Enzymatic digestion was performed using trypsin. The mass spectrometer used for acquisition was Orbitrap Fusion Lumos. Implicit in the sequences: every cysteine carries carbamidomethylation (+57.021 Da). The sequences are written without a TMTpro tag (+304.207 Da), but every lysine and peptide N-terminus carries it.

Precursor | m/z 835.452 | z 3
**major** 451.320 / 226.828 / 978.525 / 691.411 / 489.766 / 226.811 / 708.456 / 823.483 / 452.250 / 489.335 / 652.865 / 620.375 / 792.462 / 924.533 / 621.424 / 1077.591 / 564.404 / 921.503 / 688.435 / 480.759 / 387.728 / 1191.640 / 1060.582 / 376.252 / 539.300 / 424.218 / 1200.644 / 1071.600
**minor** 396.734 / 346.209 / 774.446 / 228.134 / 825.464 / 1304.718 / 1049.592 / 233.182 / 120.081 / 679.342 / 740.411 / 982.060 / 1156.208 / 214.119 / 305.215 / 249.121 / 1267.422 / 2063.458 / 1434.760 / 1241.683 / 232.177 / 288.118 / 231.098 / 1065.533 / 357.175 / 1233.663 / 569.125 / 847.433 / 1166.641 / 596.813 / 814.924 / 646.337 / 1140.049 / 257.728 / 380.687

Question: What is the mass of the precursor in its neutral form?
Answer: Using (m/z − 1.00728) × 3, the mass is 2503.334 Da.

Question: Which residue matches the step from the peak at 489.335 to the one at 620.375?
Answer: Gap: 131.040 | Match: methionine (M) | Residue mass: 131.040

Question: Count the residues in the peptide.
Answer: Residues: 18.

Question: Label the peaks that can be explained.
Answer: 451.320 y1, 978.525 b7, 691.411 b4, 708.456 y4, 823.483 y5, 489.335 b2, 620.375 b3, 792.462 b5, 924.533 y6, 621.424 y3, 1077.591 b8, 564.404 y2, 921.503 b6, 1191.640 b9, 376.252 b1, 1200.644 y8, 1071.600 y7, 774.446 b5-H2O, 228.134 int(NI), 1304.718 b10, 1049.592 a8, 120.081 F immonium, 214.119 int(VN), 305.215 whole tag, 249.121 int(FT), 288.118 int(TEG), 231.098 int(TE), 357.175 int(NIE)

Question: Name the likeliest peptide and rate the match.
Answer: ALMATEGVNIEFTDSGIK
Confidence: 0.90

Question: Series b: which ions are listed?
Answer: b1, b2, b3, b4, b5, b6, b7, b8, b9 and b10.

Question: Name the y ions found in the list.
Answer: y1, y2, y3, y4, y5, y6, y7 and y8.